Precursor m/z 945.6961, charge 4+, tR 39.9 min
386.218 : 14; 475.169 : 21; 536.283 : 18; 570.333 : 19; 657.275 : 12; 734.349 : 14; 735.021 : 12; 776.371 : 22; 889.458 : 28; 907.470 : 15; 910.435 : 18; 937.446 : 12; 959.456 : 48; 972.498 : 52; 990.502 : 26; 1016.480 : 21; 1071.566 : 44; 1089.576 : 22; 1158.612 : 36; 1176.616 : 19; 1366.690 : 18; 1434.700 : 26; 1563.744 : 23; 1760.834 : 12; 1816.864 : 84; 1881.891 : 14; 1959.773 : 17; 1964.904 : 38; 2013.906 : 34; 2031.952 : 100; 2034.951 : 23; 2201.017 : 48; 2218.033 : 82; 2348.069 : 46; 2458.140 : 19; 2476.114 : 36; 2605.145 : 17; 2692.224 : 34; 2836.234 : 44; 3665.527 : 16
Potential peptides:
1. YFAH[Carbamidomethyl]SILTVSEEEWNTGQTYTC[Carbamidomethyl]VVAHEALPNR (prob. 30%)
2. something else (prob. 70%)
Measured neutral mass: 3778.755 Da
Fragment annotation: b8-H2O 972.498, b9-H2O 1071.566, b16 1964.904, b10-H2O 1158.612, y18-NH3 2013.906, b7 889.458, b8 990.502, b12 1434.700, b13 1563.744, b6 776.371, b9 1089.576, SEEE internal 475.169, y21-NH3 2458.140, b10 1176.616, y5 570.333, y12 1366.690, b9-H2O^2+ 536.283, y8 907.470, y3 386.218

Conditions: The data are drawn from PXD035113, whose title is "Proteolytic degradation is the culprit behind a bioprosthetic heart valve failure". The biological source of the sample is Homo sapiens. Protease: trypsin. Tandem mass spectra were obtained on maXis.